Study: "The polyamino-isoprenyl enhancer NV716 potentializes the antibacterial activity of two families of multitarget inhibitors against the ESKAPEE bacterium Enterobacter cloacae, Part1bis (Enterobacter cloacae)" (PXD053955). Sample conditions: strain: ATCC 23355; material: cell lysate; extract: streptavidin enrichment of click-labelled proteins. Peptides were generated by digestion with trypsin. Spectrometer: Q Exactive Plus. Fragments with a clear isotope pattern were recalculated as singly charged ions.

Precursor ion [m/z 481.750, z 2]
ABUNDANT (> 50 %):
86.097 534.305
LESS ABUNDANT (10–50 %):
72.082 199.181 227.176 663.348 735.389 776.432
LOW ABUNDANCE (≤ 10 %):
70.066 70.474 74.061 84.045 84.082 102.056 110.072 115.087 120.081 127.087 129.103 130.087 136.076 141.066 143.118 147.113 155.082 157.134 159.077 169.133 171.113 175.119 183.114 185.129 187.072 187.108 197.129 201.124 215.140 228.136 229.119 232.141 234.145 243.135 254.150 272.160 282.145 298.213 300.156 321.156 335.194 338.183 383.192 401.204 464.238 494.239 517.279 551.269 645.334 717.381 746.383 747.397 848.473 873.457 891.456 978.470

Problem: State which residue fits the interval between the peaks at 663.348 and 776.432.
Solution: The spacing comes out at 113.084. That corresponds to leucine or isoleucine (L/I), residue mass 113.084.

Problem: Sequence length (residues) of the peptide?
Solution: It contains 8 residues.

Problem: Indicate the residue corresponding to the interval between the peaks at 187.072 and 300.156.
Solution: The two peaks differ by 113.084; this matches leucine or isoleucine (L/I), residue mass 113.084.

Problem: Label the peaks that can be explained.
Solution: y1+ +R 175.119 | y2+ +Y 338.183 | y4+ +PV 534.305 | y5+ +E 663.348 | y6+ +L 776.432 | y7+ +D 891.456 | b2+ +AD 187.072 | b3+ +L 300.156 | y2-NH3+ 321.156 | y4-NH3+ 517.279 | y5-H2O+ 645.334 | y7-H2O+ 873.457 | b3-H2O+ 282.145 | a2+ 159.077 | a3+ 272.160 | int. PV-CO 169.133 | int. PV 197.129 | int. DL-CO 201.124 | int. LE-CO 215.140 | int. DL 229.119 | int. LE 243.135 | Imm-P 70.066 | Imm-V 72.082 | Imm-E-H2O 84.045 | Imm-L/I 86.097 | Imm-E 102.056 | Imm-Y 136.076

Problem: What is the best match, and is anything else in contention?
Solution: ADLEPVYR (prob. 0.99)

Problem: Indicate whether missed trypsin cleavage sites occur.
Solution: Missed cleavages: none.